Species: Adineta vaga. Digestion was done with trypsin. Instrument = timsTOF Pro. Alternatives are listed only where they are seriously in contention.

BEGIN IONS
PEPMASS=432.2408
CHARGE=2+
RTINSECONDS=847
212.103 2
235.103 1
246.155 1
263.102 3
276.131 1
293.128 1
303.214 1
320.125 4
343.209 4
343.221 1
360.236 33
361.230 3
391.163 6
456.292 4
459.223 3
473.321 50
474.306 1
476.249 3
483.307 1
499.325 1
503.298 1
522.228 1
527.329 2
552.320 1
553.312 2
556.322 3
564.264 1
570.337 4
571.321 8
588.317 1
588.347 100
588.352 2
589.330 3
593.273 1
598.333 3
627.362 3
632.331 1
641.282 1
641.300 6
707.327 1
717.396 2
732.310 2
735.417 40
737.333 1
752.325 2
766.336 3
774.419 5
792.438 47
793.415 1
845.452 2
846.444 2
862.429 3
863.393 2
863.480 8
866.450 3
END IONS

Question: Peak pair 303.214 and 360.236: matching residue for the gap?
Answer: Peak-to-peak difference 57.022; matches glycine (G), residue mass 57.021.

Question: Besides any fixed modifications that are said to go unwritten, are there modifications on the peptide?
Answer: No, nothing to report.

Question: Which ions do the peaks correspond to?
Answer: 303.214 y2 +KR; 360.236 y3 +G; 473.321 y4 +I; 588.347 y5 +D; 735.417 y6 +F; 792.438 y7 +G; 391.163 b4; 343.209 y3-NH3; 456.292 y4-NH3; 570.337 y5-H2O; 571.321 y5-NH3; 863.480 precursor; 263.102 internal-FD; 320.125 internal-GFD

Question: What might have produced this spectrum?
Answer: AGFDIGKR, 99%

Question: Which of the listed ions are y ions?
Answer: y2, y3, y4, y5, y6 and y7.

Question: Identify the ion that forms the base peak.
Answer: The peak at m/z 588.347 is y5: the last 5 residues (DIGKR), charge 1+.